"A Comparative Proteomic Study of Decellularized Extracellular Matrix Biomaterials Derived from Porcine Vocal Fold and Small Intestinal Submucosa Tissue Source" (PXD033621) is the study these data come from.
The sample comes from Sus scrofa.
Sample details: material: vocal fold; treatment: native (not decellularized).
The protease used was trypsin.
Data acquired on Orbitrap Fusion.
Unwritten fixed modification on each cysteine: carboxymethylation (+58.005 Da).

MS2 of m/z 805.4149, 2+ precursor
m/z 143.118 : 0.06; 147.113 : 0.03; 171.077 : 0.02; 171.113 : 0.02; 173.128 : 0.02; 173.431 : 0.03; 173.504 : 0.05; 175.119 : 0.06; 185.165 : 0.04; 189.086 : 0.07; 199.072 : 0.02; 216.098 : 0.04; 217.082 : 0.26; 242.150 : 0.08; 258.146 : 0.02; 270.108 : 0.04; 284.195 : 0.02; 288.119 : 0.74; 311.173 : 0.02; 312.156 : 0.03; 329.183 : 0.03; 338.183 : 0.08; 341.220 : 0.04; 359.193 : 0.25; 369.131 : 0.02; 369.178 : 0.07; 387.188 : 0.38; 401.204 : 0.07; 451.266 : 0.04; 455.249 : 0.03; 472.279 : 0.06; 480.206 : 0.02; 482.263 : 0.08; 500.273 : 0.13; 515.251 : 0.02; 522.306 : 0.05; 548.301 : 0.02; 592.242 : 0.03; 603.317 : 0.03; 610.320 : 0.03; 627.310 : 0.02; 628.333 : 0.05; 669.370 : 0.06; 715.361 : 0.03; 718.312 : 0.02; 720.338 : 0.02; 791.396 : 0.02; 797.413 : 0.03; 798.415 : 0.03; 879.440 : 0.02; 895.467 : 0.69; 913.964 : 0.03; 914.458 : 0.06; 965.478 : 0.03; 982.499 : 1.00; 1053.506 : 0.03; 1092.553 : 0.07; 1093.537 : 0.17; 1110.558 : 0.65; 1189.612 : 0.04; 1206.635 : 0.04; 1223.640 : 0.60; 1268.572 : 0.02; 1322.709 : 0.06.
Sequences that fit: {"SEAVLQSPEFAIYR": 0.99}
PTMs: none; Molecular formula: C73H112N18O23; Precursor error: +0.3 ppm; Intensity explained: 88%; Cleavages seen: 12 of 13; Observed mass: 1608.815 Da
Ion assignments:
143.118  int AV-28
171.113  int AV
175.119  y1
189.086  a2
199.072  b2-18
216.098  int QS
217.082  b2
242.150  int LQ
270.108  b3-18
284.195  int AVL
288.119  b3
311.173  int LQS-18
329.183  int LQS
338.183  y2
341.220  int VLQ
359.193  a4
369.178  b4-18
387.188  b4
451.266  y3
472.279  a5
482.263  b5-18
500.273  b5
522.306  y4
603.317  y10-18^2
610.320  b6-18
628.333  b6
669.370  y5
715.361  b7
798.415  y6
895.467  y7
965.478  y8-17
982.499  y8
1092.553  y9-18
1093.537  y9-17
1110.558  y9
1223.640  y10
1322.709  y11